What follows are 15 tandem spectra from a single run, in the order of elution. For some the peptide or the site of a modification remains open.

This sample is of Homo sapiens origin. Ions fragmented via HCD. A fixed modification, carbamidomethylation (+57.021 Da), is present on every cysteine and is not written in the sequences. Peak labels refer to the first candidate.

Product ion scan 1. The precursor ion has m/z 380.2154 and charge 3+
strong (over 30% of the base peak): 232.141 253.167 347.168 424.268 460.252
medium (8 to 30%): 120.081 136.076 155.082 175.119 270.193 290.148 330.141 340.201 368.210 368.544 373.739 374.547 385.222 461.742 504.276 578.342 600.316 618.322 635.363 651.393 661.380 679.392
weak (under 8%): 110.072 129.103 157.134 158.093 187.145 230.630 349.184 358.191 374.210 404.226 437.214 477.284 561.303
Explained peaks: 175.119 = y1 | 232.141 = y2 | 347.168 = y3 | 460.252 = y4 | 230.630 = y4^2 | 561.303 = y5 | 618.322 = y6 | 358.191 = y7^2 | 270.193 = b2 | 424.268 = b4 | 578.342 = b6 | 679.392 = b7 | 340.201 = b7^2 | 158.093 = y1-NH3 | 330.141 = y3-NH3 | 600.316 = y6-H2O | 349.184 = y7-H2O^2 | 504.276 = y10-H2O^2 | 253.167 = b2-NH3 | 661.380 = b7-H2O | 651.393 = a7 | 374.210 = precursor-H2O^3 | 155.082 = PG internal
Candidate: IRPGPGTLDGR
Match probability: 0.99

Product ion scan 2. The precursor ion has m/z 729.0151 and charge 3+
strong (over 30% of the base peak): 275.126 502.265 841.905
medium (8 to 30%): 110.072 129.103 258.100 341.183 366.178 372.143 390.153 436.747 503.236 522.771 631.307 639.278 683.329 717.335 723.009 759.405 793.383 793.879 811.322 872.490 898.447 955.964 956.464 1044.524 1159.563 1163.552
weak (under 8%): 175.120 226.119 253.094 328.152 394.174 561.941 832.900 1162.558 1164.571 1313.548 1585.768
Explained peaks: 175.120 = y1 | 502.265 = y4 | 631.307 = y5 | 759.405 = y6 | 872.490 = y7 | 436.747 = y7^2 | 1044.524 = y9 | 522.771 = y9^2 | 1159.563 = y10 | 1585.768 = y15 | 793.383 = y15^2 | 841.905 = y16^2 | 898.447 = y17^2 | 955.964 = y18^2 | 683.329 = y19^3 | 275.126 = b2 | 390.153 = b3 | 503.236 = b4 | 1313.548 = b13 | 832.900 = y16-H2O^2 | 372.143 = b3-H2O | 723.009 = precursor-H2O^3 | 253.094 = HD internal | 328.152 = EPT internal | 366.178 = HDL internal | 110.072 = imm(H) | 793.879 = y15^2 13C | 956.464 = y18^2 13C
Candidate: HHDLPPGGSQDGDLKEPTER
Match probability: 0.99

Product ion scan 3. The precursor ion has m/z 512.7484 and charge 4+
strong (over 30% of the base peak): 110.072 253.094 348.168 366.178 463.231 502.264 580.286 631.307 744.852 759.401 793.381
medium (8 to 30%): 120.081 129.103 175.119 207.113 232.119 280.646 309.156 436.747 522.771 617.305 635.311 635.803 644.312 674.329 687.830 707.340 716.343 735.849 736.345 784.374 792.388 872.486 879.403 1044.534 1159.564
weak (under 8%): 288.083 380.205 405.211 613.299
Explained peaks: 175.119 = y1 | 405.211 = y3 | 502.264 = y4 | 631.307 = y5 | 759.401 = y6 | 380.205 = y6^2 | 872.486 = y7 | 436.747 = y7^2 | 1044.534 = y9 | 522.771 = y9^2 | 1159.564 = y10 | 580.286 = y10^2 | 644.312 = y11^2 | 687.830 = y12^2 | 716.343 = y13^2 | 744.852 = y14^2 | 793.381 = y15^2 | 253.094 = b2 | 366.178 = b3 | 463.231 = b4 | 232.119 = b4^2 | 280.646 = b5^2 | 617.305 = b6 | 309.156 = b6^2 | 674.329 = b7 | 613.299 = y5-H2O | 635.311 = y11-H2O^2 | 635.803 = y11-NH3^2 | 707.340 = y13-H2O^2 | 735.849 = y14-H2O^2 | 736.345 = y14-NH3^2 | 784.374 = y15-H2O^2 | 348.168 = b3-H2O | 288.083 = DGD internal | 110.072 = imm(H)
Candidate: HDLPPGGSQDGDLKEPTER
Match probability: 0.99

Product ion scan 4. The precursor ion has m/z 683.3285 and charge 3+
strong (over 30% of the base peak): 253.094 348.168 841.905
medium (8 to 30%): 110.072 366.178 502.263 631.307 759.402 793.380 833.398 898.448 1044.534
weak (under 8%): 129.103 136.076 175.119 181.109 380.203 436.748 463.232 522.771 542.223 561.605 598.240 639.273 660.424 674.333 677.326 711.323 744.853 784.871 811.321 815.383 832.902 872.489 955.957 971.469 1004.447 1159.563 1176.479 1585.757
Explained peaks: 175.119 = y1 | 502.263 = y4 | 631.307 = y5 | 759.402 = y6 | 380.203 = y6^2 | 872.489 = y7 | 436.748 = y7^2 | 1044.534 = y9 | 522.771 = y9^2 | 1159.563 = y10 | 744.853 = y14^2 | 1585.757 = y15 | 793.380 = y15^2 | 841.905 = y16^2 | 561.605 = y16^3 | 898.448 = y17^2 | 955.957 = y18^2 | 253.094 = b2 | 366.178 = b3 | 463.232 = b4 | 674.333 = b7 | 1004.447 = b10 | 784.871 = y15-NH3^2 | 832.902 = y16-H2O^2 | 833.398 = y16-NH3^2 | 348.168 = b3-H2O | 677.326 = precursor-H2O^3 | 542.223 = PGGSQD internal | 110.072 = imm(H)
Candidate: HDLPPGGSQDGDLKEPTER
Match probability: 0.99

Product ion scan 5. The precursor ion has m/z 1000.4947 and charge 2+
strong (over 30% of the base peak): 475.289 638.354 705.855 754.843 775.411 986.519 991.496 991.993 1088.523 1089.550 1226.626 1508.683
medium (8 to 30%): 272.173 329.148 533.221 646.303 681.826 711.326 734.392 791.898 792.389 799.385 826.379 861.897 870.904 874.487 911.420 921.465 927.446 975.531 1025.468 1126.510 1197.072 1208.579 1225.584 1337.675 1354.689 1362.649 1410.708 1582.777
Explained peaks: 475.289 = y5 | 638.354 = y6 | 775.411 = y7 | 874.487 = y8 | 975.531 = y9 | 1226.626 = y11 | 1354.689 = y12 | 734.392 = y13^2 | 791.898 = y14^2 | 921.465 = y17^2 | 533.221 = b6 | 646.303 = b7 | 911.420 = b9 | 1025.468 = b10 | 1126.510 = b11 | 1225.584 = b12 | 1362.649 = b13 | 681.826 = b13^2 | 870.904 = b17^2 | 927.446 = b18^2 | 1337.675 = y12-NH3 | 329.148 = b4-H2O | 1508.683 = b14-NH3 | 754.843 = b14-NH3^2 | 826.379 = b16-H2O^2 | 861.897 = b17-H2O^2 | 991.496 = precursor-H2O^2 | 991.993 = precursor-NH3^2
Candidate: ASSTADIQHNTVHYGSALK
Match probability: 0.99

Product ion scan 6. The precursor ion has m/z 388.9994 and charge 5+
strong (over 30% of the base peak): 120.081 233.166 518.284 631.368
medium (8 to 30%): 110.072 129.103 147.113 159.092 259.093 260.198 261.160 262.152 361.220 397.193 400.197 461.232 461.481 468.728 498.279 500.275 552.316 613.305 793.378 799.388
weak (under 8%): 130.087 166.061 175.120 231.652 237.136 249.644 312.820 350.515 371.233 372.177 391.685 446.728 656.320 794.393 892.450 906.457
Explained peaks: 175.120 = y1 | 262.152 = y2 | 361.220 = y3 | 498.279 = y4 | 249.644 = y4^2 | 613.305 = y5 | 799.388 = y6 | 400.197 = y6^2 | 468.728 = y7^2 | 312.820 = y7^3 | 350.515 = y8^3 | 237.136 = b2 | 892.450 = b8 | 446.728 = b8^2 | 391.685 = y6-NH3^2 | 656.320 = b11-NH3^2 | 110.072 = imm(H) | 159.092 = imm(W)
Candidate: VHRPVGMDIHWDHVSR
Match probability: 0.99

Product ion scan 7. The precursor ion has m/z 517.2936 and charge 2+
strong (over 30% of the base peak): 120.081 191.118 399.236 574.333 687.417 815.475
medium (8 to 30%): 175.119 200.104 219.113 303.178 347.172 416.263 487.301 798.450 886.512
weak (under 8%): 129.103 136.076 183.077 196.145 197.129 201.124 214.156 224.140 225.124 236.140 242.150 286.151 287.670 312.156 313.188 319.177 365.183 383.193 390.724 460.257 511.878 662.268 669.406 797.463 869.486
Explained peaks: 175.119 = y1 | 303.178 = y2 | 416.263 = y3 | 487.301 = y4 | 574.333 = y5 | 287.670 = y5^2 | 687.417 = y6 | 815.475 = y7 | 886.512 = y8 | 219.113 = b2 | 347.172 = b3 | 460.257 = b4 | 286.151 = y2-NH3 | 399.236 = y3-NH3 | 669.406 = y6-H2O | 797.463 = y7-H2O | 798.450 = y7-NH3 | 869.486 = y8-NH3 | 191.118 = a2 | 319.177 = a3 | 200.104 = AQ internal | 201.124 = LS internal | 214.156 = QL-CO internal | 242.150 = QL internal | 313.188 = AQL internal | 120.081 = imm(F)
Candidate: FAQLSALQR
Match probability: 0.99

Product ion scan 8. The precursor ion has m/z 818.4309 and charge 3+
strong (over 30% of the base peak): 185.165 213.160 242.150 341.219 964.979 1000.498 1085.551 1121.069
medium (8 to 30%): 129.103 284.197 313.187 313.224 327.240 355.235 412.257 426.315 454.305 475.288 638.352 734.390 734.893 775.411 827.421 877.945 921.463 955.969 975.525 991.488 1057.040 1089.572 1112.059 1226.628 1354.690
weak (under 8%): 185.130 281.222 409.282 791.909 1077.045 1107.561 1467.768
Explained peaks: 475.288 = y5 | 638.352 = y6 | 775.411 = y7 | 975.525 = y9 | 1089.572 = y10 | 1226.628 = y11 | 1354.690 = y12 | 1467.768 = y13 | 734.390 = y13^2 | 791.909 = y14^2 | 827.421 = y15^2 | 877.945 = y16^2 | 921.463 = y17^2 | 964.979 = y18^2 | 1000.498 = y19^2 | 1057.040 = y20^2 | 1085.551 = y21^2 | 1121.069 = y22^2 | 213.160 = b2 | 284.197 = b3 | 341.219 = b4 | 454.305 = b5 | 129.103 = y1-H2O | 313.224 = y3-H2O | 955.969 = y18-H2O^2 | 991.488 = y19-H2O^2 | 1077.045 = y21-NH3^2 | 1112.059 = y22-H2O^2 | 185.165 = a2 | 185.130 = LA internal | 242.150 = IQ internal | 313.187 = AGLA internal | 355.235 = LAGL internal | 734.893 = y13^2 13C
Candidate: VLAGLASSTADIQHNTVHYGSALK
Match probability: 0.99

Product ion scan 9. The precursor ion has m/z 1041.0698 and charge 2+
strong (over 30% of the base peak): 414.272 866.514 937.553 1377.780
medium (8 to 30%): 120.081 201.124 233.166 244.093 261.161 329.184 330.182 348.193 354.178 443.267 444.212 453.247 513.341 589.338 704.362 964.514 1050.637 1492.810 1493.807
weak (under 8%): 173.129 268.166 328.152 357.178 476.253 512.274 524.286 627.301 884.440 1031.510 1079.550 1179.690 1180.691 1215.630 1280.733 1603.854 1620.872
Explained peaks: 414.272 = y4 | 513.341 = y5 | 866.514 = y8 | 937.553 = y9 | 1050.637 = y10 | 1179.690 = y11 | 1280.733 = y12 | 1377.780 = y13 | 1492.810 = y14 | 1620.872 = y15 | 261.161 = b2 | 348.193 = b3 | 589.338 = b5 | 704.362 = b6 | 1031.510 = b9 | 1215.630 = b11 | 1603.854 = y15-NH3 | 330.182 = b3-H2O | 443.267 = b4-H2O | 233.166 = a2 | 173.129 = IS-CO internal | 201.124 = IS internal | 244.093 = QD internal | 268.166 = PGI internal | 328.152 = PTE internal | 329.184 = SLQ internal | 354.178 = PQQ internal | 357.178 = LQD internal | 444.212 = SLQD internal | 453.247 = PQQV internal | 512.274 = PTELA internal | 120.081 = imm(F) | 1180.691 = y11 13C | 1493.807 = y14 13C
Candidate: FISLQDPTELAPQQVPGIK
Match probability: 0.99

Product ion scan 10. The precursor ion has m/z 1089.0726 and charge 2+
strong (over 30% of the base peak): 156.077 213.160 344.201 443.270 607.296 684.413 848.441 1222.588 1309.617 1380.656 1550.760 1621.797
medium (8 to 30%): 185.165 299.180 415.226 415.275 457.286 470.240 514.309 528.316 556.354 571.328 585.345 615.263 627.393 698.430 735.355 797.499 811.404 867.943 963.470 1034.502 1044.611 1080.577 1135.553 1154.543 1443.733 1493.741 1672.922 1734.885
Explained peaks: 156.077 = y1 | 470.240 = y4 | 607.296 = y5 | 735.355 = y6 | 848.441 = y7 | 963.470 = y8 | 1034.502 = y9 | 1135.553 = y10 | 1222.588 = y11 | 1309.617 = y12 | 1380.656 = y13 | 1493.741 = y14 | 1550.760 = y15 | 1621.797 = y16 | 811.404 = y16^2 | 1734.885 = y17 | 867.943 = y17^2 | 213.160 = b2 | 344.201 = b3 | 443.270 = b4 | 556.354 = b5 | 627.393 = b6 | 684.413 = b7 | 797.499 = b8 | 185.165 = a2 | 415.275 = a4 | 457.286 = LMVL internal
Candidate: VLMVLAGLASSTADIQHNTVH
Match probability: 0.99

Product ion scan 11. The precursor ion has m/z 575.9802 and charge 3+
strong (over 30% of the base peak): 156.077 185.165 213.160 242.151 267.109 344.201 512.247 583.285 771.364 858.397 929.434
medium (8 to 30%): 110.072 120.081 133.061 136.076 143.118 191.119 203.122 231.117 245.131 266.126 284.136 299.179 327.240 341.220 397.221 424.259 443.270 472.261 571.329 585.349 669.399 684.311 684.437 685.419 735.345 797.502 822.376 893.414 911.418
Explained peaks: 156.077 = y1 | 284.136 = y2 | 397.221 = y3 | 512.247 = y4 | 583.285 = y5 | 771.364 = y7 | 858.397 = y8 | 929.434 = y9 | 213.160 = b2 | 344.201 = b3 | 443.270 = b4 | 797.502 = b8 | 266.126 = y2-H2O | 267.109 = y2-NH3 | 911.418 = y9-H2O | 185.165 = a2 | 203.122 = MV-CO internal | 231.117 = MV internal | 242.151 = IQ internal | 245.131 = LM internal | 341.220 = VLAG internal | 110.072 = imm(H)
Candidate: VLMVLAGLASSTADIQH
Match probability: 0.99

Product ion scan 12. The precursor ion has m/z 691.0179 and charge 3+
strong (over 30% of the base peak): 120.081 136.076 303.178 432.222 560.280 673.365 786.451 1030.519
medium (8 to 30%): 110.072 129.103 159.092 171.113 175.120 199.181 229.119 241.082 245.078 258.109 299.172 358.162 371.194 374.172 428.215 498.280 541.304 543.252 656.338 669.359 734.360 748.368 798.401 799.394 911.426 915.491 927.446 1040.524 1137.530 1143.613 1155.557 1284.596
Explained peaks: 175.120 = y1 | 303.178 = y2 | 432.222 = y3 | 560.280 = y4 | 673.365 = y5 | 786.451 = y6 | 915.491 = y7 | 1030.519 = y8 | 1143.613 = y9 | 171.113 = b2 | 299.172 = b3 | 428.215 = b4 | 541.304 = b5 | 669.359 = b6 | 798.401 = b7 | 927.446 = b8 | 1040.524 = b9 | 1155.557 = b10 | 1284.596 = b11 | 543.252 = y4-NH3 | 656.338 = y5-NH3 | 229.119 = ID internal | 245.078 = DE internal | 258.109 = QE internal | 358.162 = EID internal | 371.194 = QEI internal
Candidate: VAQEIQEEIDELLQEQR with an M+1 precursor
Match probability: 0.90

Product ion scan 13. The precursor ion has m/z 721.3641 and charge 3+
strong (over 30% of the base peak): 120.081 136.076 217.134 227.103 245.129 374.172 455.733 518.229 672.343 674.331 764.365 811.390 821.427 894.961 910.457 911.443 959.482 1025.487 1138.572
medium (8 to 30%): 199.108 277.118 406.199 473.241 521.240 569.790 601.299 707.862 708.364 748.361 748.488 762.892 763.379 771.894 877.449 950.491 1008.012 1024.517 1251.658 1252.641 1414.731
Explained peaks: 518.229 = y5 | 674.331 = y6 | 811.390 = y7 | 406.199 = y7^2 | 910.457 = y8 | 455.733 = y8^2 | 1025.487 = y9 | 1138.572 = y10 | 569.790 = y10^2 | 1251.658 = y11 | 1414.731 = y12 | 707.862 = y12^2 | 771.894 = y13^2 | 821.427 = y14^2 | 894.961 = y15^2 | 959.482 = y16^2 | 1008.012 = y17^2 | 672.343 = y17^3 | 245.129 = b2 | 374.172 = b3 | 521.240 = b4 | 1024.517 = b8 | 762.892 = y13-H2O^2 | 763.379 = y13-NH3^2 | 217.134 = a2 | 199.108 = PE-CO internal | 227.103 = PE internal | 277.118 = EF internal | 473.241 = PEFV internal | 601.299 = PEFVQ internal | 764.365 = PEFVQY internal | 120.081 = imm(F) | 136.076 = imm(Y) | 708.364 = y12^2 13C
Candidate: FPEFVQYLLDVHRPVGMD
Match probability: 0.99

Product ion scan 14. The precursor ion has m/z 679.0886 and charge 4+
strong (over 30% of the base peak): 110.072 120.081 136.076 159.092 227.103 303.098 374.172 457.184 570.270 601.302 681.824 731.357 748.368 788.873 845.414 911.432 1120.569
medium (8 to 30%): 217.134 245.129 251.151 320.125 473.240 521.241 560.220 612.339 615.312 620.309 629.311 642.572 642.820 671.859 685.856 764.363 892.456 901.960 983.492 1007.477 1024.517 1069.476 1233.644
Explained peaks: 320.125 = y2 | 457.184 = y3 | 570.270 = y4 | 1069.476 = y9 | 681.824 = y11^2 | 731.357 = y12^2 | 788.873 = y13^2 | 845.414 = y14^2 | 901.960 = y15^2 | 983.492 = y16^2 | 245.129 = b2 | 374.172 = b3 | 521.241 = b4 | 620.309 = b5 | 748.368 = b6 | 911.432 = b7 | 1024.517 = b8 | 1120.569 = b9-NH3 | 217.134 = a2 | 227.103 = PE internal | 251.151 = IH internal | 473.240 = PEFV internal | 601.302 = PEFVQ internal | 764.363 = PEFVQY internal | 110.072 = imm(H) | 120.081 = imm(F) | 136.076 = imm(Y) | 159.092 = imm(W)
Candidate: FPEFVQYLLDVHRPVGMDIHWD
Match probability: 0.95

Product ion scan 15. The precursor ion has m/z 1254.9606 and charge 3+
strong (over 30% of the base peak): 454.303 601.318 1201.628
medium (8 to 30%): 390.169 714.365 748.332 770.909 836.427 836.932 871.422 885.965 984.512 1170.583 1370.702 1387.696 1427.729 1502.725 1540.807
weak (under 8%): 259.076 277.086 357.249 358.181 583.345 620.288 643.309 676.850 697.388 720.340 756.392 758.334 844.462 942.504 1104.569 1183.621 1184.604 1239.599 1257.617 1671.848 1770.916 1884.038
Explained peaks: 643.309 = b6-H2O
Candidate: LPYGTEVDIWSLGIMVIEMIDGEPPYFNEPPLQ
Match probability: 0.60